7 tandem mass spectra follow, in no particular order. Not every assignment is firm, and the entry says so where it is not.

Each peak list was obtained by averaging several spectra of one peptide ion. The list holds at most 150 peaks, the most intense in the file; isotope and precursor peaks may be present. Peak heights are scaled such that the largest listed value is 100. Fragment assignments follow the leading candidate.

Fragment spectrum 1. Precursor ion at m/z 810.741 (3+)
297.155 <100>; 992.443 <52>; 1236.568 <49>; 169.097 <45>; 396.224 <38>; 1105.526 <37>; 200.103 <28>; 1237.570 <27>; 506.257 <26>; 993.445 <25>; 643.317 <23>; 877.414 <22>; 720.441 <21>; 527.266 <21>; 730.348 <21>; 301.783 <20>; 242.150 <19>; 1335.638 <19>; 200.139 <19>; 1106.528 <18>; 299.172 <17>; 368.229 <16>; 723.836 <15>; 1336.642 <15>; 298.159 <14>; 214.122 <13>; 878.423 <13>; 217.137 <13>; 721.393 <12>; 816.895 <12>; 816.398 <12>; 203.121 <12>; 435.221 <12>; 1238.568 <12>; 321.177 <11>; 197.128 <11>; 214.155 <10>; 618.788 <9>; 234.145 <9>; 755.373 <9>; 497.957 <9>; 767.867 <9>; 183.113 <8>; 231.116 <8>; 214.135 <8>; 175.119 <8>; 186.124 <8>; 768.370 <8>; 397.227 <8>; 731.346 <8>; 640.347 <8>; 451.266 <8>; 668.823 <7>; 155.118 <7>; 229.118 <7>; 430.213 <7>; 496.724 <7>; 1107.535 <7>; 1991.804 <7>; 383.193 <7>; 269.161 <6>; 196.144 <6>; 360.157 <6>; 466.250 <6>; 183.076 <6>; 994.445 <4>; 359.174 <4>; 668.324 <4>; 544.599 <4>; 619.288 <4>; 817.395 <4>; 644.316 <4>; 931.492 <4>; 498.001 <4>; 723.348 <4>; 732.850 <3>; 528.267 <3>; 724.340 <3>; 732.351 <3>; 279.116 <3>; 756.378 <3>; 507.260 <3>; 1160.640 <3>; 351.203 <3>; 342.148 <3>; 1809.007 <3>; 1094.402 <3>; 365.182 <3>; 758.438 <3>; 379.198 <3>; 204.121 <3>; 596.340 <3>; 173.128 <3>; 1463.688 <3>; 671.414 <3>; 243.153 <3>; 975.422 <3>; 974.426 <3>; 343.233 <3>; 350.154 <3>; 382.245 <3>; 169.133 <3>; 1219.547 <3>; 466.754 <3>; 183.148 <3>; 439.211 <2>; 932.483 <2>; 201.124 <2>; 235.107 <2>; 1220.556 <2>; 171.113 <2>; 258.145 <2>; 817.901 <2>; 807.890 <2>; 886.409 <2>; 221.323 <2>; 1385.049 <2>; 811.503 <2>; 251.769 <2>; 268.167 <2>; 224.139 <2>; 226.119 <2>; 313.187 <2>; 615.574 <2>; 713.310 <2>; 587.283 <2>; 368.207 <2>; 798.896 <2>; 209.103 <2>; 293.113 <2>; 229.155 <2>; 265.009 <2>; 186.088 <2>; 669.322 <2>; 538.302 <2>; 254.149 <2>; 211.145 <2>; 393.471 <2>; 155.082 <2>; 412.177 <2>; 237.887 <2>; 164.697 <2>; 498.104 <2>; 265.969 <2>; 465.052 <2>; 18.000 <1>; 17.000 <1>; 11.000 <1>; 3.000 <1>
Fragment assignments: [(234.145, "y2"), (242.150, "AGL internal"), (243.153, "AGL internal+i"), (299.172, "AQV internal"), (321.177, "y3"), (359.174, "QVM internal"), (360.157, "MID internal"), (430.213, "AQVM internal"), (435.221, "y4"), (439.211, "y8(2+)"), (496.724, "y9(2+)"), (506.257, "y5"), (507.260, "y5+i"), (618.788, "y11(2+)"), (619.288, "y11(2+)+i"), (643.317, "y6"), (644.316, "y6+i"), (668.324, "y12(2+)"), (723.348, "y13-18(2+)"), (723.836, "y13-17(2+)"), (724.340, "y13-17(2+)+i"), (730.348, "y7"), (731.346, "y7+i"), (732.351, "y7+2i"), (767.867, "y14(2+)"), (768.370, "y14(2+)+i"), (877.414, "y8"), (878.423, "y8+i"), (974.426, "y9-18"), (975.422, "y9-17"), (992.443, "y9"), (993.445, "y9+i"), (994.445, "y9+2i"), (1105.526, "y10"), (1106.528, "y10+i"), (1107.535, "y10+2i"), (1219.547, "y11-17"), (1220.556, "y11-17+i"), (1236.568, "y11"), (1237.570, "y11+i"), (1238.568, "y11+2i"), (1335.638, "y12"), (1336.642, "y12+i"), (1463.688, "y13")]
Putative peptide: EGLNKAGLP[Oxidation]AQVMIDFSHANSSK
Confidence: firm
Modifications: oxidation on P9 | Molecular formula: C104H168N30O35S | Intensity explained: 44%

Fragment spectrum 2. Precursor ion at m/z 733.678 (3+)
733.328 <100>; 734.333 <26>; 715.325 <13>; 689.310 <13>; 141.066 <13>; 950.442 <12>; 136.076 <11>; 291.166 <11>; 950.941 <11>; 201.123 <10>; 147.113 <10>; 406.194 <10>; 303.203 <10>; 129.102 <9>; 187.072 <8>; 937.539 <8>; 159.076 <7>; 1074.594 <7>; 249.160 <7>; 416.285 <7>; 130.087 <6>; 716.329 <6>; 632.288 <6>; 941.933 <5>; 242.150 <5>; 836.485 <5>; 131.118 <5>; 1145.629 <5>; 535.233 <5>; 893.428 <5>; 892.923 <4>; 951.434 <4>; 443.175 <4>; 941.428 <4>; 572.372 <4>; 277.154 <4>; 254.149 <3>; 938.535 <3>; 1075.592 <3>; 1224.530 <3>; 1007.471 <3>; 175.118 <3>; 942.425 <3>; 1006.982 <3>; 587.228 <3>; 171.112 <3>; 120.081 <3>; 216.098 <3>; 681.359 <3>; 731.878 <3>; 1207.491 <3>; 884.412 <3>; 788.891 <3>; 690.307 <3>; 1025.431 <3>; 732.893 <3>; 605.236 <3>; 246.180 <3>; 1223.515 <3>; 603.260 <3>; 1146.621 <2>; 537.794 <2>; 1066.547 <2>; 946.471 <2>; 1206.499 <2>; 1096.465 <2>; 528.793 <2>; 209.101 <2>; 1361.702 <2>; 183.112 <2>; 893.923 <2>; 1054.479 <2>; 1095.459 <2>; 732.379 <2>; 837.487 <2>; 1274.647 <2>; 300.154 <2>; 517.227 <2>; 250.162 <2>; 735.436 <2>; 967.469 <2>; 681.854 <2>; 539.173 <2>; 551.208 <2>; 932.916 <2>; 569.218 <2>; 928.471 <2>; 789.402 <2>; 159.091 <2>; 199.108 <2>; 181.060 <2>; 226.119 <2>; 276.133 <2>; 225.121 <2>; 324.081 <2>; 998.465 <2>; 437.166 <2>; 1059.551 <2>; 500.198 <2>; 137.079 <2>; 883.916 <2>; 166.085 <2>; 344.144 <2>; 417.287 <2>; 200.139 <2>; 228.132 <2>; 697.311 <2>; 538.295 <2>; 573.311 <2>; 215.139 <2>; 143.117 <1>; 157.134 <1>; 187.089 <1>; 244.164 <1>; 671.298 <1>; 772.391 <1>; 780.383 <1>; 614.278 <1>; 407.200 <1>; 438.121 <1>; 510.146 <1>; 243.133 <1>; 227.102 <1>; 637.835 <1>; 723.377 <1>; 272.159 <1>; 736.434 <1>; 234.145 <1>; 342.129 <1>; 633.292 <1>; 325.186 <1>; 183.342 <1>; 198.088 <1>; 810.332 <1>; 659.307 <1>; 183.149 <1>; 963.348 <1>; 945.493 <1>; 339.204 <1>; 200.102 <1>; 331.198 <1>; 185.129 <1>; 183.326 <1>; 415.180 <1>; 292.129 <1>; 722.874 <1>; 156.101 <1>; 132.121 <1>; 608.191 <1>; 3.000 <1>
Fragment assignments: [(129.102, "y1-18"), (130.087, "y1-17"), (136.076, "immonium Y"), (137.079, "immonium Y+i"), (143.117, "IG-28 internal"), (147.113, "y1"), (159.076, "a2"), (171.112, "IG internal"), (187.072, "b2"), (198.088, "NT-18 internal"), (200.139, "y4-17(2+)"), (209.101, "AH internal"), (216.098, "NT internal"), (246.180, "y2"), (272.159, "a3"), (300.154, "b3"), (303.203, "y3"), (324.081, "DY[Nitro] internal"), (344.144, "DID internal"), (415.180, "b4"), (416.285, "y4"), (417.287, "y4+i"), (437.166, "IDY[Nitro] internal"), (438.121, "DY[Nitro]N internal"), (528.793, "y10-18(2+)"), (537.794, "y10(2+)"), (538.295, "y10(2+)+i"), (539.173, "DY[Nitro]NT internal"), (551.208, "IDY[Nitro]N internal"), (572.372, "y6"), (573.311, "y11(2+)"), (637.835, "y12(2+)"), (681.359, "y13(2+)"), (681.854, "y13(2+)+i"), (722.874, "y14-18(2+)"), (723.377, "y14-17(2+)"), (731.878, "y14(2+)"), (732.379, "y14(2+)+i"), (732.893, "y14(2+)+2i"), (735.436, "y7"), (736.434, "y7+i"), (780.383, "y15-17(2+)"), (788.891, "y15(2+)"), (789.402, "y15(2+)+i"), (836.485, "y8"), (837.487, "y8+i"), (883.916, "y16-18(2+)"), (884.412, "y16-17(2+)"), (892.923, "y16(2+)"), (893.428, "y16(2+)+i"), (893.923, "y16(2+)+2i"), (937.539, "y9"), (938.535, "y9+i"), (941.428, "y17-18(2+)"), (941.933, "y17-17(2+)"), (942.425, "y17-17(2+)+i"), (950.442, "y17(2+)"), (950.941, "y17(2+)+i"), (951.434, "y17(2+)+2i"), (998.465, "y18-17(2+)"), (1006.982, "y18(2+)"), (1007.471, "y18(2+)+i"), (1074.594, "y10"), (1075.592, "y10+i"), (1145.629, "y11"), (1146.621, "y11+i"), (1274.647, "y12"), (1361.702, "y13")]
Putative peptide: ADIDY[Nitro]NTSEAHTTYGVIGVK
Confidence: firm
Modifications: nitration on Y5 | Molecular formula: C94H143N25O36 | Intensity explained: 41%

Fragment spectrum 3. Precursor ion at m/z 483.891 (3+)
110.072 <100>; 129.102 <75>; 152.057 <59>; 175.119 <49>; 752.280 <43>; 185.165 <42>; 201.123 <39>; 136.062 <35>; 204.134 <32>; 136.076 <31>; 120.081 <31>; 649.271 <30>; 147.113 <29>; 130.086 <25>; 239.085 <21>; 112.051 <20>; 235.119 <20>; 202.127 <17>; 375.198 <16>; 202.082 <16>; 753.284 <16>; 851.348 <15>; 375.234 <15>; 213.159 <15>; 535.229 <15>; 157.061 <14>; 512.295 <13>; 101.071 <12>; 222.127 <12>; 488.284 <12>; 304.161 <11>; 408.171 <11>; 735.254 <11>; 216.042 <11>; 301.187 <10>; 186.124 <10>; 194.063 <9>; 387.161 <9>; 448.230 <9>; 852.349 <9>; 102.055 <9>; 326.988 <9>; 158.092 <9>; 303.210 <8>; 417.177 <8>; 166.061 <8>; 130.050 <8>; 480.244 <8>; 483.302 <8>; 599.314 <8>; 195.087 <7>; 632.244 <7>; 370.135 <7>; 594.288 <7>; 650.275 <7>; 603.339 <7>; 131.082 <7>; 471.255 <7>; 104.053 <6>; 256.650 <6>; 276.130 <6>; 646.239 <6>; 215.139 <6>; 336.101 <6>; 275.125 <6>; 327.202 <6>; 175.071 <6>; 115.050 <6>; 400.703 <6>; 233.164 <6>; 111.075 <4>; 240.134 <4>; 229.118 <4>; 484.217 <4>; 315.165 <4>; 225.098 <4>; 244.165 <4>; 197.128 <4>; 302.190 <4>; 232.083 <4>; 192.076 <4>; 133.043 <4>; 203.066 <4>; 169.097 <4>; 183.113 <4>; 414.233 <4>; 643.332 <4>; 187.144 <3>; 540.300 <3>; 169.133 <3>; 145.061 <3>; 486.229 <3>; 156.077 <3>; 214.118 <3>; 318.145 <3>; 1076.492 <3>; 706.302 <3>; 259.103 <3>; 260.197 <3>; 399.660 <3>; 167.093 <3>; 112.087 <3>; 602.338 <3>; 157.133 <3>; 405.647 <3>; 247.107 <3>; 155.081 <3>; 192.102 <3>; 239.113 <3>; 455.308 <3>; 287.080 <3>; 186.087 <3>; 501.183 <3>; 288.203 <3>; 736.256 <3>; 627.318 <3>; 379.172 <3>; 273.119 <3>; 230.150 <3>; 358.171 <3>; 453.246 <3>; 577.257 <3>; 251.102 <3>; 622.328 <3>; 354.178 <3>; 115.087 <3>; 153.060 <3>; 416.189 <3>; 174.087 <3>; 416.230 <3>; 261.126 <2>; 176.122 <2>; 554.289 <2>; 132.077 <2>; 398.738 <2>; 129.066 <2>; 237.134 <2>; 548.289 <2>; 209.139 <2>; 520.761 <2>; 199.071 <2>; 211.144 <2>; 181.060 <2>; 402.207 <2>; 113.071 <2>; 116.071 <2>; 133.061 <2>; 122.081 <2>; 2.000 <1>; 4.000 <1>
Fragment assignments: [(101.071, "immonium Q"), (102.055, "immonium E"), (112.087, "immonium R-17"), (133.043, "immonium C(cam)"), (158.092, "y1-17"), (175.119, "y1"), (176.122, "y1+i"), (185.165, "a2"), (213.159, "b2"), (259.103, "NSG internal"), (273.119, "SGQ internal"), (304.161, "y2"), (315.165, "INS internal"), (327.202, "b3"), (358.171, "y3-17"), (375.198, "y3"), (387.161, "NSGQ internal"), (414.233, "b4"), (417.177, "y7-18(2+)"), (453.246, "b5-18"), (471.255, "b5"), (535.229, "y4"), (599.314, "b6"), (632.244, "y5-17"), (649.271, "y5"), (650.275, "y5+i"), (735.254, "y6-17"), (736.256, "y6-17+i"), (752.280, "y6"), (753.284, "y6+i"), (851.348, "y7"), (852.349, "y7+i")]
Putative peptide: VINSGQVCNC[Carbamidomethyl]AER
Confidence: firm
Modifications: carbamidomethylation on C10 | Molecular formula: C56H96N20O21S2 | Intensity explained: 27%

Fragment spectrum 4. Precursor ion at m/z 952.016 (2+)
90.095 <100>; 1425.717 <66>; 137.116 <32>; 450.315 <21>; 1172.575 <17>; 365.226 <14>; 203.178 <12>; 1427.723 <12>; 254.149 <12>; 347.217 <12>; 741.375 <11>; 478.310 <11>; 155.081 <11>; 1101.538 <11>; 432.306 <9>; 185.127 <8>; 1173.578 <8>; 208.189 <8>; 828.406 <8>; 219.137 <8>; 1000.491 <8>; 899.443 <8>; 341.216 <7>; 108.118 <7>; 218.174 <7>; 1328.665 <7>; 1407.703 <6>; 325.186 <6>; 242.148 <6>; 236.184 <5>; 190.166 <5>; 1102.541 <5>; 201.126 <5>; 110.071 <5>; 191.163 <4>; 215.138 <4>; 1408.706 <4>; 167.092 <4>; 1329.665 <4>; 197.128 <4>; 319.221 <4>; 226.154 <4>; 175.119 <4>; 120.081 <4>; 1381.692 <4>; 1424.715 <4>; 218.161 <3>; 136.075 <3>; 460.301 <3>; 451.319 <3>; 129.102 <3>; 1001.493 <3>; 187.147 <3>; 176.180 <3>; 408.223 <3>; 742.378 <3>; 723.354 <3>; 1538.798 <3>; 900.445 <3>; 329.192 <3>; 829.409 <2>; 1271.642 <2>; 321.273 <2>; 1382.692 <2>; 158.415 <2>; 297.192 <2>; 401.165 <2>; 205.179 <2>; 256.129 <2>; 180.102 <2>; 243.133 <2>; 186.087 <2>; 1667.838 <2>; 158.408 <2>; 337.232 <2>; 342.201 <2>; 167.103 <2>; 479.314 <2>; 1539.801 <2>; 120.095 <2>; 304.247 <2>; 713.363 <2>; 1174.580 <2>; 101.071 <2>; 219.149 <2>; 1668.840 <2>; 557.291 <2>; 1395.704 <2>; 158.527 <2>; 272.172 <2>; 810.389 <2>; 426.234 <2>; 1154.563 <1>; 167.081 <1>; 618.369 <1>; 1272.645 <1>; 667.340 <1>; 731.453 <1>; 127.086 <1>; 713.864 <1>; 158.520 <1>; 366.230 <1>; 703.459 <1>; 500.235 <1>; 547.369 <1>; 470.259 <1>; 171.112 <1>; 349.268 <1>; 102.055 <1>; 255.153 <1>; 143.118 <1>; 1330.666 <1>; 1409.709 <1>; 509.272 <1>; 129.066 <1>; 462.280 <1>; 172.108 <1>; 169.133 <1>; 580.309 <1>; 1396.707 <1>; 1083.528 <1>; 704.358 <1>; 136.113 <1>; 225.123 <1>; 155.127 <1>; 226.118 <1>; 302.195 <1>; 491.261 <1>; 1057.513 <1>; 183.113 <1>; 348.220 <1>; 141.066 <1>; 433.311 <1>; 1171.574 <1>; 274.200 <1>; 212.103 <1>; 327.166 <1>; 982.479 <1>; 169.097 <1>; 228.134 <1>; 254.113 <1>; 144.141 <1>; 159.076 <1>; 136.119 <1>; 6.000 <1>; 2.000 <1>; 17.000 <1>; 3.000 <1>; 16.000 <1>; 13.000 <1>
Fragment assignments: [(102.055, "immonium E"), (127.086, "PG-28 internal"), (141.066, "AS-18 internal"), (143.118, "VA-28 internal"), (155.081, "PG internal"), (159.076, "AS internal"), (171.112, "VA internal"), (185.127, "y1"), (208.189, "a2"), (215.138, "EI-28 internal"), (218.174, "b2-18"), (225.123, "y2-17"), (228.134, "GVA internal"), (236.184, "b2"), (242.148, "y2"), (243.133, "EI internal"), (254.149, "PGV internal"), (255.153, "PGV internal+i"), (256.129, "ASP internal"), (325.186, "PGVA internal"), (337.232, "a3"), (341.216, "y3"), (342.201, "VEI internal"), (347.217, "b3-18"), (348.220, "b3-18+i"), (365.226, "b3"), (366.230, "b3+i"), (401.165, "PSSE internal"), (426.234, "PGVAT internal"), (450.315, "a4"), (451.319, "a4+i"), (460.301, "b4-18"), (470.259, "y4"), (478.310, "b4"), (479.314, "b4+i"), (500.235, "PSSEV internal"), (557.291, "y5"), (703.459, "a7"), (704.358, "y15-18(2+)"), (713.363, "y15(2+)"), (713.864, "y15(2+)+i"), (731.453, "b7"), (741.375, "y7"), (742.378, "y7+i"), (810.389, "y8-18"), (828.406, "y8"), (829.409, "y8+i"), (899.443, "y9"), (900.445, "y9+i"), (982.479, "y10-18"), (1000.491, "y10"), (1001.493, "y10+i"), (1083.528, "y11-18"), (1101.538, "y11"), (1102.541, "y11+i"), (1154.563, "y12-18"), (1172.575, "y12"), (1173.578, "y12+i"), (1174.580, "y12+2i"), (1271.642, "y13"), (1272.645, "y13+i"), (1328.665, "y14"), (1329.665, "y14+i"), (1330.666, "y14+2i"), (1407.703, "y15-18"), (1408.706, "y15-18+i"), (1409.709, "y15-18+2i"), (1425.717, "y15"), (1538.798, "y16"), (1539.801, "y16+i"), (1667.838, "y17"), (1668.840, "y17+i")]
Putative peptide: K[Label:13C(6)15N(2)]VEIPGVATTASPSSEVGR[Label:13C(6)15N(4)]
Confidence: firm
Modifications: a heavy SILAC label on K1 and a heavy SILAC label on R19 | Molecular formula: C68[13C]12H137N17[15N]6O29 | Intensity explained: 54%

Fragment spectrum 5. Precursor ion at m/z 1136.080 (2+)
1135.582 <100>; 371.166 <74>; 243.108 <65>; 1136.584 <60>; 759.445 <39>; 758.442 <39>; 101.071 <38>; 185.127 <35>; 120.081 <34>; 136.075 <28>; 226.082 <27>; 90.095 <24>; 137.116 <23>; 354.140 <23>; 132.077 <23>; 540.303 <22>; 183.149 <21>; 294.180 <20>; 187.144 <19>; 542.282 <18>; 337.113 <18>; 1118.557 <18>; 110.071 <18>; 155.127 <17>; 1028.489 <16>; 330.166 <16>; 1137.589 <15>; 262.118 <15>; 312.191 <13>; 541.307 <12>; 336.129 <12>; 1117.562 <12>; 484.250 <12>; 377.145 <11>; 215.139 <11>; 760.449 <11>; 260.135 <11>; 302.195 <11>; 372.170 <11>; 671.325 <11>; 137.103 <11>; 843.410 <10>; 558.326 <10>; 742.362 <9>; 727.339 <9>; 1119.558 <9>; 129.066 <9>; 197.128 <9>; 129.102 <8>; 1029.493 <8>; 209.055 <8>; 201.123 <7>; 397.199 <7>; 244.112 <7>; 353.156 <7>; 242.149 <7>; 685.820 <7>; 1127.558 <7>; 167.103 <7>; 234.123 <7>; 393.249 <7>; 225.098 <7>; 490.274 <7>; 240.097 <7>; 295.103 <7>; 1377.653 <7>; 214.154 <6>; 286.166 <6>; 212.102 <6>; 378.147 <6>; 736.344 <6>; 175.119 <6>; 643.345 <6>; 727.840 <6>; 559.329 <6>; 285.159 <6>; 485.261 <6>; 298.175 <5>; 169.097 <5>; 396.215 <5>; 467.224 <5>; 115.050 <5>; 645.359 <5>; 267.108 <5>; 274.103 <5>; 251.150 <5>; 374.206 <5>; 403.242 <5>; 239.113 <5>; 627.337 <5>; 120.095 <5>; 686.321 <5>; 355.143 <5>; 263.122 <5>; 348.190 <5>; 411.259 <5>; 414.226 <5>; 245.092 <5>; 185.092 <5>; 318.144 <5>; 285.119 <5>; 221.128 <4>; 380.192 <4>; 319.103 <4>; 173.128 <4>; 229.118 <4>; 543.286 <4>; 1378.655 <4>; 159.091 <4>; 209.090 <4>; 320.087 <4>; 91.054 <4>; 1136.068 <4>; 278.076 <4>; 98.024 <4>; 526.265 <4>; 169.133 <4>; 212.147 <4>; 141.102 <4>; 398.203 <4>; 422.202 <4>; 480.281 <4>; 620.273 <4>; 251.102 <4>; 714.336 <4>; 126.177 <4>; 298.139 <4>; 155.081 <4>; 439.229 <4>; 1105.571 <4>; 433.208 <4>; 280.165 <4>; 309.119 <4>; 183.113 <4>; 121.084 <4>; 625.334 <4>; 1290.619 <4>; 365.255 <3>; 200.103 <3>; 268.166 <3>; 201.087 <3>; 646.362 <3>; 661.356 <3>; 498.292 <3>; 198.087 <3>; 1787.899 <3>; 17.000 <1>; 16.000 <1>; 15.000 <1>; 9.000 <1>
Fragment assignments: [(101.071, "immonium Q"), (136.075, "immonium Y"), (137.116, "y1-18"), (155.127, "y1"), (225.098, "b2-18"), (226.082, "b2-17"), (243.108, "b2"), (244.112, "b2+i"), (285.159, "VGQ internal"), (286.166, "y2"), (294.180, "PLT-18 internal"), (312.191, "PLT internal"), (353.156, "b3-18"), (354.140, "b3-17"), (355.143, "b3-17+i"), (371.166, "b3"), (372.170, "b3+i"), (396.215, "y3-18"), (397.199, "y3-17"), (398.203, "y3-17+i"), (411.259, "PLTV internal"), (414.226, "y3"), (467.224, "b4-17"), (484.250, "b4"), (485.261, "y4"), (498.292, "PLTVS internal"), (542.282, "y5"), (543.286, "y5+i"), (661.356, "PLTVSY internal"), (671.325, "y6"), (742.362, "y7"), (843.410, "y8"), (1028.489, "y10"), (1029.493, "y10+i"), (1127.558, "y11"), (1136.068, "parent(2+)"), (1290.619, "y12"), (1377.653, "y13"), (1378.655, "y13+i"), (1787.899, "y17")]
Putative peptide: NQQLPLTVSYVGQTAEGAQMK[Label:13C(6)15N(2)]
Confidence: firm
Modifications: a heavy SILAC label on K21 | Molecular formula: C91[13C]6H159N25[15N]2O33S | Intensity explained: 34%

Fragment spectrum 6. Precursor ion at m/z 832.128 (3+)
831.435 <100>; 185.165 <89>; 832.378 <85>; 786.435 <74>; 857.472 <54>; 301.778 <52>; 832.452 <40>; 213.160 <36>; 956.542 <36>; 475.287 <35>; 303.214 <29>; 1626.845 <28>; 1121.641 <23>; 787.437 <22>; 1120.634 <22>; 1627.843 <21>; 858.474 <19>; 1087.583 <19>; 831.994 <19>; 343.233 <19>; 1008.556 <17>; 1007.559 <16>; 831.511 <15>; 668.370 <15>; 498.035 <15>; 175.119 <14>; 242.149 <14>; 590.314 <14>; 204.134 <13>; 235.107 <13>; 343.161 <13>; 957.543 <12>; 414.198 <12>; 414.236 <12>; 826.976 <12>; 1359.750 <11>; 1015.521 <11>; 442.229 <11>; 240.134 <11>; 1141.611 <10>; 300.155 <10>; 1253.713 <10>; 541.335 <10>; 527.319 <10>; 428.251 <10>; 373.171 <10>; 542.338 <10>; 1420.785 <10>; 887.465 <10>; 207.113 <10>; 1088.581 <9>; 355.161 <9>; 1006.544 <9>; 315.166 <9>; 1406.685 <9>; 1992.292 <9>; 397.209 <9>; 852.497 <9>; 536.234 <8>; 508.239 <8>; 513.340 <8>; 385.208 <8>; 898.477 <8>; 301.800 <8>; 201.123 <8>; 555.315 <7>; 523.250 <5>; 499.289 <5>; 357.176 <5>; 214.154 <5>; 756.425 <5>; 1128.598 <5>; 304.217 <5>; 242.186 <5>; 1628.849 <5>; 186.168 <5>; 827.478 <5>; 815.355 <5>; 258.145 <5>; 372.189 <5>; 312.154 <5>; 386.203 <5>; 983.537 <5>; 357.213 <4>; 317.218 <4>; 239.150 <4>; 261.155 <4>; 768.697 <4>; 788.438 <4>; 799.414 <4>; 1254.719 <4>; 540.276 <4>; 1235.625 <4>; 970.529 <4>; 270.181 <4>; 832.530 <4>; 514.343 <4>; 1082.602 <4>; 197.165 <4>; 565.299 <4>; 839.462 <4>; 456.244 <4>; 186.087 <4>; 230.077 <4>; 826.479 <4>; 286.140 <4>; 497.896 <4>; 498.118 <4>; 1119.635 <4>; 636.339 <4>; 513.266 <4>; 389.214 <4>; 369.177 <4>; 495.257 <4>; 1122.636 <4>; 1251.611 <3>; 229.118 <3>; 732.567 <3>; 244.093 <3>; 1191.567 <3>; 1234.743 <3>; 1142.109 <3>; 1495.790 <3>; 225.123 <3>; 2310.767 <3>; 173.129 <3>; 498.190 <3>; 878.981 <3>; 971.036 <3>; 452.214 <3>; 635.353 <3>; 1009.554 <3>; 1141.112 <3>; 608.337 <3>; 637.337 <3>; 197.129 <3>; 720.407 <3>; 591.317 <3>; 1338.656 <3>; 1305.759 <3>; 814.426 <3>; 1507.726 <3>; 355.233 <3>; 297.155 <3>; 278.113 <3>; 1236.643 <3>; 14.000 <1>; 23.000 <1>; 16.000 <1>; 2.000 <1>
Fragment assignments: [(185.165, "a2"), (186.168, "a2+i"), (201.123, "y4-17(2+)"), (204.134, "y2"), (213.160, "b2"), (230.077, "GDG internal"), (242.149, "GIA internal"), (242.186, "a3"), (270.181, "b3"), (286.140, "DGI internal"), (312.154, "PVD internal"), (317.218, "y3"), (343.161, "GDGI internal"), (355.233, "GIAI internal"), (357.176, "DGIA internal"), (357.213, "a4"), (369.177, "PVDG internal"), (373.171, "VDGT internal"), (385.208, "b4"), (414.236, "a5"), (442.229, "b5"), (475.287, "y5"), (527.319, "a6"), (555.315, "b6"), (590.314, "y6"), (591.317, "y6+i"), (608.337, "y12(2+)"), (786.435, "y8"), (787.437, "y8+i"), (788.438, "y8+2i"), (814.426, "y16(2+)"), (839.462, "y9-18"), (857.472, "y9"), (858.474, "y9+i"), (956.542, "y10"), (957.543, "y10+i"), (970.529, "y19(2+)"), (971.036, "y19(2+)+i"), (1087.583, "y11"), (1088.581, "y11+i"), (1141.611, "y23(2+)"), (1142.109, "y23(2+)+i")]
Putative peptide: IVGDGIAIKPT[Carbamyl]GNKMVAPVDGTIGK
Confidence: firm
Modifications: carbamylation on T11 | Molecular formula: C109H188N30O34S | Intensity explained: 38%

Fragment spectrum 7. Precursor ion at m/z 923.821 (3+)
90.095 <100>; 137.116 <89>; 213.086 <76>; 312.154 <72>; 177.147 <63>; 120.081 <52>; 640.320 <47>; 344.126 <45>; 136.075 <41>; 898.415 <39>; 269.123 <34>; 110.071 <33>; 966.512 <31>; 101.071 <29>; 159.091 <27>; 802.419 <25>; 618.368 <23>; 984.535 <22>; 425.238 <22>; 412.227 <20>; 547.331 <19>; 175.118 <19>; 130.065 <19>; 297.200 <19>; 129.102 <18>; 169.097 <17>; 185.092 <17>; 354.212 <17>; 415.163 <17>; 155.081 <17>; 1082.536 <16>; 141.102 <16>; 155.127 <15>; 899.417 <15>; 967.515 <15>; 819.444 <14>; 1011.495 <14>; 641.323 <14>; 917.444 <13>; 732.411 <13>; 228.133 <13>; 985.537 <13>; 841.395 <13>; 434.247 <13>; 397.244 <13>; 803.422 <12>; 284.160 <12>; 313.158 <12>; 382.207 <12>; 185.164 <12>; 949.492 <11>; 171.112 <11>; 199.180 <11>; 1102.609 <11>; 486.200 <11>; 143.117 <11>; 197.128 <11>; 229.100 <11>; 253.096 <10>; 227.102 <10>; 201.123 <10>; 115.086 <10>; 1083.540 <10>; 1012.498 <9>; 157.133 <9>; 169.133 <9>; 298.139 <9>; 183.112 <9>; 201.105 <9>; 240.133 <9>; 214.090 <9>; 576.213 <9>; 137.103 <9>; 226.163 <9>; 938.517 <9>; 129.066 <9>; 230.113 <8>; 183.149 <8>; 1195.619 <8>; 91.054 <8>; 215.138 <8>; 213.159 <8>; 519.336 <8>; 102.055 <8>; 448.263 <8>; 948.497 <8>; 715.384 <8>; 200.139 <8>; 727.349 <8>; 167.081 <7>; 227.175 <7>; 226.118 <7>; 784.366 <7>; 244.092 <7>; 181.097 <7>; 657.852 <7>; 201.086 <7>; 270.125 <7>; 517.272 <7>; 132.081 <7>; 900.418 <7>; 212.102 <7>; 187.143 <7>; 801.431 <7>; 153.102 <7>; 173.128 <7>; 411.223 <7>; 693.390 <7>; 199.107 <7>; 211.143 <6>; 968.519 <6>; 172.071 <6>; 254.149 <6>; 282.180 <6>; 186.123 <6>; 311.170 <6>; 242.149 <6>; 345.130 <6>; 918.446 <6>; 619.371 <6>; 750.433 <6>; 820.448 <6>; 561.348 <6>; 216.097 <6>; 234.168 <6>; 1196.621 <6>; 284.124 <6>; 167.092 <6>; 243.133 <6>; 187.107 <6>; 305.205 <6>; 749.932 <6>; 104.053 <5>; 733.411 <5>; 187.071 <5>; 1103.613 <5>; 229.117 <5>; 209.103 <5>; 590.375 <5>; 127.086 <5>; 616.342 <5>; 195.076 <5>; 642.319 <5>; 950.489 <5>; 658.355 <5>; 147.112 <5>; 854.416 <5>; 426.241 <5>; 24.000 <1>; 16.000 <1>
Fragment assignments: [(102.055, "immonium E"), (104.053, "immonium M"), (120.081, "b3-18(2+)"), (169.097, "b2-17"), (185.092, "b4-17(2+)"), (186.123, "b2"), (240.133, "b3-17"), (657.852, "b12(2+)"), (658.355, "b12(2+)+i"), (1102.609, "b10"), (1103.613, "b10+i")]
Putative peptide: KGAELANSFK[Propionyl]PDVIIALGGGSPMDAAK[Propionyl]
Confidence: tentative
Lower-ranked matches: K[Propionyl]GAELANSFKPDVIIALGGGSPMDAAK[Propionyl] [speculative]
These differ only in where the modification sits.

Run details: Sample: Escherichia coli. Frag. method: HCD.